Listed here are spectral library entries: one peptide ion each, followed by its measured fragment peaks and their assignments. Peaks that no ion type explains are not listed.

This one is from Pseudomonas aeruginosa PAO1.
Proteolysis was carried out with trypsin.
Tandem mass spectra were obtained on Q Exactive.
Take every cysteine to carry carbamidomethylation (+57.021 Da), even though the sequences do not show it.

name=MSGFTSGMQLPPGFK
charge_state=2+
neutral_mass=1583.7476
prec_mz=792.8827
# m/z|intensità|assegnazione
120.081|1881|immonium F
129.102|496|y1-H2O
147.113|371|y1
183.149|562|int(LP-CO)
191.085|430|a2
211.144|403|int(LP)
219.080|1217|b2
252.134|398|int(PPG)
258.091|1352|b3-H2O
276.101|1284|b3
292.130|321|int(SGF)
448.256|1351|y4
545.308|9999|y5
658.393|930|y6
974.513|1858|y9
1061.544|1971|y10
1162.592|1948|y11
1366.677|530|y13
END
Est. probability: 99%